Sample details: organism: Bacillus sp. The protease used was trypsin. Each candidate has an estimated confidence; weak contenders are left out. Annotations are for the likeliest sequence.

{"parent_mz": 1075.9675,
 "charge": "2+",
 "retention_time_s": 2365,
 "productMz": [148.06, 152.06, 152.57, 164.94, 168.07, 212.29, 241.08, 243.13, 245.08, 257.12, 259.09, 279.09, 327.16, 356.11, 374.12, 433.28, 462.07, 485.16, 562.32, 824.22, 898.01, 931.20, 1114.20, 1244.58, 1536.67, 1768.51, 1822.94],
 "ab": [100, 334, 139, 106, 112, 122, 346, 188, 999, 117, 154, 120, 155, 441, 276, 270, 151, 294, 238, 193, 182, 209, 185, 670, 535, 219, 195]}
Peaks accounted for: 1244.58 -> y11, 356.11 -> b3-H2O, 241.08 -> b2-H2O, 485.16 -> b4-H2O, 374.12 -> b3, 433.28 -> y4, 562.32 -> y5, 259.09 -> b2
Putative peptide: EEDELGYATSTDYDETGKK
Match confidence: fairly high, 90%
Theoretical neutral mass: 2149.9175 Da | Mass error: +1.4 ppm | Backbone bonds with an ion: 5 of 18 | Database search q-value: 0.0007 | Order not fixed by the main ion series: E4-A8, T9-D14, T16-K19